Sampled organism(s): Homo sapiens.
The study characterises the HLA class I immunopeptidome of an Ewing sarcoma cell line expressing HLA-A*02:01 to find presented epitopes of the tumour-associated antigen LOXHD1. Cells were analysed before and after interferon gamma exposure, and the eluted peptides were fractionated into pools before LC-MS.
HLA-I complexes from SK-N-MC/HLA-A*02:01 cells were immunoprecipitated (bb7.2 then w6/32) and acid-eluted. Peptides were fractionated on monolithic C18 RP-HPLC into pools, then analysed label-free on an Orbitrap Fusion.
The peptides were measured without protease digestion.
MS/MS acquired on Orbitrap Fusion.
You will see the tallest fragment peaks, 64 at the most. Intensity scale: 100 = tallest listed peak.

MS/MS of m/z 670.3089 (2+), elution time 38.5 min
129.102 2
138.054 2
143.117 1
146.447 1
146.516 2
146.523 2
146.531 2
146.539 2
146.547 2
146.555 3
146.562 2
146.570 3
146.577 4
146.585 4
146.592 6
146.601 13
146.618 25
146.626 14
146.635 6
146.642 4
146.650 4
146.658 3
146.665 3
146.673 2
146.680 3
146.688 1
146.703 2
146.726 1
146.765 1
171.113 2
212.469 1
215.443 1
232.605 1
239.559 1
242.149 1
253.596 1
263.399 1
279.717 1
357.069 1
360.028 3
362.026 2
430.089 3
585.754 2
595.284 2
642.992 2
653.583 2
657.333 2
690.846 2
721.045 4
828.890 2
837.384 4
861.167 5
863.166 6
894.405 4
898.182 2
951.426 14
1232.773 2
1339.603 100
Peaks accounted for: y5 = 595.284; y9 = 837.384; y10 +G = 894.405; y11 +G = 951.426; b2 +GL = 171.113; b3 +A = 242.149; a2 = 143.117; precursor = 1339.603
Peptide matches:
1. GLAM[Oxidation]GGGGGASFDRA (confidence 90%)
Modified residues: oxidation on M4 | Chemical formula: C54H86N18O20S | Calculated monoisotopic mass: 1338.5986 Da | Matched intensity: 44% | Cleavages seen: 6 of 14 | Protein match: Heterogeneous nuclear ribonucleoprotein M (HNRNPM, P52272) | Protein positions: 608-622 | Neutral mass: 1338.603 Da